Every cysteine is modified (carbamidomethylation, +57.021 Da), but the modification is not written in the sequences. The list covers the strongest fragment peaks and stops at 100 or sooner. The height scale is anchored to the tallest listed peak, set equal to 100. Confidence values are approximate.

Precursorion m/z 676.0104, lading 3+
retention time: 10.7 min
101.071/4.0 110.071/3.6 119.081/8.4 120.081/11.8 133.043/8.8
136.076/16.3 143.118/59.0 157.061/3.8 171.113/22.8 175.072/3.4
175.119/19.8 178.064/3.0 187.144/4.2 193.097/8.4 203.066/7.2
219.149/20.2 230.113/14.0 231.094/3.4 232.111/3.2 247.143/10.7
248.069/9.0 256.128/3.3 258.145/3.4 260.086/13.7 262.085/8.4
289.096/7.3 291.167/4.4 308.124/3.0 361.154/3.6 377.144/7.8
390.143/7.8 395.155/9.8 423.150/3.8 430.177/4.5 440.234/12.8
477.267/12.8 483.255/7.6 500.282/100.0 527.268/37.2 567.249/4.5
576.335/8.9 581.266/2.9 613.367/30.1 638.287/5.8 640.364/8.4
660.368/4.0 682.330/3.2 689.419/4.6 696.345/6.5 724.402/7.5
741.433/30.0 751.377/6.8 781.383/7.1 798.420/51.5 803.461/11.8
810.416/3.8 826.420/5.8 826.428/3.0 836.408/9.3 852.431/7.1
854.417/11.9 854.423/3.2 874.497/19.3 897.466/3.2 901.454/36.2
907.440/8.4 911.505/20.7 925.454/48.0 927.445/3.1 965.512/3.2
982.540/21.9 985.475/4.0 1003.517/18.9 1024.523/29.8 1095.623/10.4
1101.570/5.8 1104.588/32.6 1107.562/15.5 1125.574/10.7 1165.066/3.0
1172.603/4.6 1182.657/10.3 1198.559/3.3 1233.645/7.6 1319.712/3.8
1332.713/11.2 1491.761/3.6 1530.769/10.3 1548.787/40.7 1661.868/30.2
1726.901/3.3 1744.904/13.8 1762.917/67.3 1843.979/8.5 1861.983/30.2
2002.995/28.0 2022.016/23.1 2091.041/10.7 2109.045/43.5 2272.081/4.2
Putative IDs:
1. TQICHTLAVTCQLPIDR (98%)
Modified residues: only the fixed ones; Molecular formula: C85H144N26O27S2; Monoisotopic mass: 2025.0136 Da; Intensity explained: 29%; Observed mass: 2025.009 Da
Assigned peaks:
  101.071 imm. Q
  110.071 imm. H
  133.043 imm. C(cam)
  175.119 y1+
  230.113 b2+
  361.154 internal VTC
  390.143 internal TCQ
  483.255 y4-NH3+
  500.282 y4+
  613.367 y5+
  724.402 y6-NH3+
  826.420 a7+
  836.408 b7-H2O+
  854.417 b7+
  897.466 a8+
  901.454 y7+
  907.440 b8-H2O+
  925.454 b8+
  985.475 y8-NH3+
  1024.523 b9+
  1101.570 y9+
  1107.562 b10-H2O+
  1125.574 b10+
  1172.603 y10+

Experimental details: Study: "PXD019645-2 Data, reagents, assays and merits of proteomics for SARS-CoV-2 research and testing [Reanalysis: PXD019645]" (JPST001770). Peptides were generated by digestion with trypsin. Source instrument: Orbitrap Fusion Lumos.